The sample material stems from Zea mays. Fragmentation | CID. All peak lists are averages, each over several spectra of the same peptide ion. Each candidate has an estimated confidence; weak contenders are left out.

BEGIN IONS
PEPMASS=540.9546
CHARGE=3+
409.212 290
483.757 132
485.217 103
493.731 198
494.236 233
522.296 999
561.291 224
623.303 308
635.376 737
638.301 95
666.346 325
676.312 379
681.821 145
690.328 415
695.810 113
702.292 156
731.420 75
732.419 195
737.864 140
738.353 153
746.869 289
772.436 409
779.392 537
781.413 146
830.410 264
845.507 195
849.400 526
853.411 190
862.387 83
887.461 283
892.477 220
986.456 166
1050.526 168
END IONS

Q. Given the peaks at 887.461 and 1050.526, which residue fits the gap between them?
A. Gap of 163.065 observed, consistent with residue mass 163.063 for tyrosine (Y).

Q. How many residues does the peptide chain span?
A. Its length is 13 residues.

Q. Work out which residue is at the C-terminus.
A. Arginine, R.

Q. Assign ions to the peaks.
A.
- 409.212: y3
- 522.296: y4
- 635.376: y5
- 772.436: y6
- 887.461: y7
- 1050.526: y8
- 690.328: y11++
- 746.869: y12++
- 849.400: b7
- 986.456: b8
- 493.731: b8++
- 681.821: y11-NH3++
- 737.864: y12-H2O++
- 738.353: y12-NH3++
- 485.217: b8-NH3++
- 494.236: b8++ isotope

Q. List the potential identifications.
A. KLNNTYDHLLFSR [near certain, 99%]

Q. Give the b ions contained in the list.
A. b7 and b8.

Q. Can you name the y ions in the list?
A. y3, y4, y5, y6, y7, y8, y11 and y12.

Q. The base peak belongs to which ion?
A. m/z 522.296 represents y4, namely the last 4 residues (LFSR), charge 1+.

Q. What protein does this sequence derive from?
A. 15-cis-phytoene desaturase, chloroplastic/chromoplastic (PDS1, P49086), residues 405 to 417.